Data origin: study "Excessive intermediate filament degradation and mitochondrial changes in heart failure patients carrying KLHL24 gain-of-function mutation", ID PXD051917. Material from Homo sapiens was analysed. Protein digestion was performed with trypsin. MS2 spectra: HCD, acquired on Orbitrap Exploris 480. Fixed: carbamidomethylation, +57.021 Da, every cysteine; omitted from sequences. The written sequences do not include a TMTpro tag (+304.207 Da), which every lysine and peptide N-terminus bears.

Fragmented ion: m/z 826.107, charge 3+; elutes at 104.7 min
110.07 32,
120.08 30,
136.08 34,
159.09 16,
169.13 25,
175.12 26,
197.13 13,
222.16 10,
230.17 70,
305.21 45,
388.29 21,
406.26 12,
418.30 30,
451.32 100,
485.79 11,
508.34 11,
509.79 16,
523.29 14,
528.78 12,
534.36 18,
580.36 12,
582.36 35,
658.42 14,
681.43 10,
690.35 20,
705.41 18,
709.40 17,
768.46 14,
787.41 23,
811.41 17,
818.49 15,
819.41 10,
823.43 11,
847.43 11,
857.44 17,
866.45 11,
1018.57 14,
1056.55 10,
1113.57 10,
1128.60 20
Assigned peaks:
y1 +K 451.32
y2 +M 582.36
y3 +V 681.43
y4 +S 768.46
b1 +T 406.26
b6 1018.57
b6^2 509.79
b11^2 819.41
b3-NH3 658.42
intact tag 305.21
Top hit: TIRPMDM[+15.9949]ETIEASVMK
Est. probability: 0.90
Other contenders: none found
Mods: oxidation on M7
Molecular formula: C93[13C]14H184N22[15N]4O33S3
Calculated monoisotopic mass: 2475.3032 Da
Source protein: Pyruvate dehydrogenase E1 component subunit beta, mitochondrial (PDHB, P11177)
Organism: Homo sapiens
Order taken from the database: I2-D6, M7-E11